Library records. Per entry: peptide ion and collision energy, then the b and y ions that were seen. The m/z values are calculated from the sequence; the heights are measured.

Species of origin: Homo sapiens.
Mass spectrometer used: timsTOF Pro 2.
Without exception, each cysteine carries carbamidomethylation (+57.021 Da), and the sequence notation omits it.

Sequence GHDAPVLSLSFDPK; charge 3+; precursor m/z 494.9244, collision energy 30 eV
<peaks>
244.166=23 (y2)
310.115=36 (b3)
359.193=14 (y3)
381.152=21 (b4)
389.198=35 (b8²⁺)
478.204=43 (b5)
506.261=27 (y4)
577.273=100 (b6)
593.293=59 (y5)
690.357=10 (b7)
706.377=29 (y6)
777.389=15 (b8)
793.409=15 (y7)
906.493=16 (y8)
</peaks>

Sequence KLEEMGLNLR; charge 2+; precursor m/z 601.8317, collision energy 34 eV
<peaks>
371.229=52 (b3)
402.246=32 (y3)
572.352=100 (y5)
631.312=37 (b5)
688.333=21 (b6)
703.392=49 (y6)
801.417=22 (b7)
832.435=17 (y7)
915.460=33 (b8)
961.477=92 (y8)
1028.544=30 (b9)
1074.561=23 (y9)
</peaks>

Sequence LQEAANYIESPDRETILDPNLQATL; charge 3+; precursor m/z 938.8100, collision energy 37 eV
<peaks>
304.187=98 (y3)
371.193=69 (b3)
432.245=67 (y4)
513.267=74 (b5)
756.425=51 (y7)
790.373=48 (b7)
859.405=85 (b15²⁺)
871.452=8 (y8)
903.457=46 (b8)
915.947=100 (b16²⁺)
972.489=72 (b17²⁺)
984.536=45 (y9)
1030.003=61 (b18²⁺)
1032.500=32 (b9)
1135.550=39 (b20²⁺)
1192.092=58 (b21²⁺)
1198.668=80 (y11)
1256.122=66 (b22²⁺)
</peaks>

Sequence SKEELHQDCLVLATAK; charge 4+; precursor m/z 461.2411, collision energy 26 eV
<peaks>
218.150=31 (y2)
319.198=24 (y3)
345.177=15 (b3)
390.235=37 (y4)
484.228=27 (b8²⁺)
503.319=100 (y5)
559.797=29 (y10²⁺)
564.243=32 (b9²⁺)
602.387=32 (y6)
620.785=50 (b10²⁺)
670.319=27 (b11²⁺)
724.362=20 (b6)
852.421=23 (b7)
967.448=23 (b8)
1127.479=18 (b9)
</peaks>

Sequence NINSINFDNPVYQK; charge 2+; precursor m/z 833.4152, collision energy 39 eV
<peaks>
228.134=100 (b2)
275.171=66 (y2)
342.177=77 (b3)
429.209=70 (b4)
438.235=63 (y3)
537.303=49 (y4)
542.293=64 (b5)
634.356=41 (y5)
656.336=27 (b6)
748.399=59 (y6)
803.405=45 (b7)
863.426=59 (y7)
918.432=49 (b8)
1010.494=45 (y8)
1124.537=67 (y9)
1237.621=17 (y10)
1324.653=40 (y11)
1438.696=40 (y12)
</peaks>

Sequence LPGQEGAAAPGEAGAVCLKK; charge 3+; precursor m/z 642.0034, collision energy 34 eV
<peaks>
548.323=86 (y4)
565.305=100 (y11²⁺)
647.391=17 (y5)
653.325=22 (b7)
718.428=28 (y6)
724.362=29 (b8)
775.449=59 (y7)
795.400=44 (b9)
949.474=22 (b11)
1032.551=31 (y10)
1078.516=44 (b12)
1129.603=25 (y11)
</peaks>

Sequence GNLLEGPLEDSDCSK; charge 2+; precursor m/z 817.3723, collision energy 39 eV
<peaks>
285.156=66 (b3)
394.175=62 (y3)
398.240=68 (b4)
509.202=55 (y4)
527.282=100 (b5)
584.304=58 (b6)
596.234=42 (y5)
711.261=74 (y6)
794.441=52 (b8)
840.304=27 (y7)
1050.441=60 (y9)
1107.462=67 (y10)
1236.505=43 (y11)
1240.569=28 (b12)
1349.589=25 (y12)
1400.600=40 (b13)
</peaks>